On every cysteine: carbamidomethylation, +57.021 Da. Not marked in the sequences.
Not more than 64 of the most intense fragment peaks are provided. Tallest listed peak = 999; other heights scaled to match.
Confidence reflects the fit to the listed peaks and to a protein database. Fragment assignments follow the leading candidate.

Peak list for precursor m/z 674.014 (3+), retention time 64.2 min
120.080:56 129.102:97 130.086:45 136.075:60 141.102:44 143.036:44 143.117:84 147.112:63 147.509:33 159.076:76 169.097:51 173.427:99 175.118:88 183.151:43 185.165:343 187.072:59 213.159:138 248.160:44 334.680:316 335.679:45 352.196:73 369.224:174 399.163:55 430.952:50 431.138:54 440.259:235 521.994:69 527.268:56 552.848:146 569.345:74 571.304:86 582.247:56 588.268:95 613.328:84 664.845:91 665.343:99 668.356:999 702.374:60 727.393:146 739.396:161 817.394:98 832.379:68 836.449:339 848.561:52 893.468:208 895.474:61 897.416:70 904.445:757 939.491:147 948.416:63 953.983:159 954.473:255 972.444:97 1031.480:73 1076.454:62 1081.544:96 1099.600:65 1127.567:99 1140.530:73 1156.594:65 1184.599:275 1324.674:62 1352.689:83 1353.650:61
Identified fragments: PA-CO internal at 141.102, GT internal at 159.076, PA internal at 169.097, y1 at 175.118, a2 at 185.165, b2 at 213.159, y6++ at 334.680, y3-NH3 at 352.196, y3 at 369.224, y4 at 440.259, b5 at 569.345, y5 at 571.304, y6 at 668.356, y7 at 739.396, b17-H2O++ at 817.394, y8 at 836.449, y9 at 893.468, y18++ at 904.445, b9 at 939.491, y19++ at 953.983, y11 at 1081.544, b11 at 1127.567, a12 at 1156.594, b12 at 1184.599, b14 at 1352.689
Candidates:
  IVAERPGTN(+0.98)STGPAPMAPPR, 90%
Chemical formula: C86H142N26O28S
Theoretical neutral mass: 2019.0208 Da
Cleavages seen: 12 of 19
From protein: Transcription intermediary factor 1-beta (TRIM28, Q13263)
Location: 408-427
Taxon: Homo sapiens
Precursor neutral mass: 2019.020 Da
Stretches of unproven order: A3-R5, P6-N9, S10-T11

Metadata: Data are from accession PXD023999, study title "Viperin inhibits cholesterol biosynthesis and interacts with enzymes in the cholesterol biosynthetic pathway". The sample was prepared from Homo sapiens. Protease for the digest: trypsin. Instrument and fragmentation method: Orbitrap Fusion, HCD.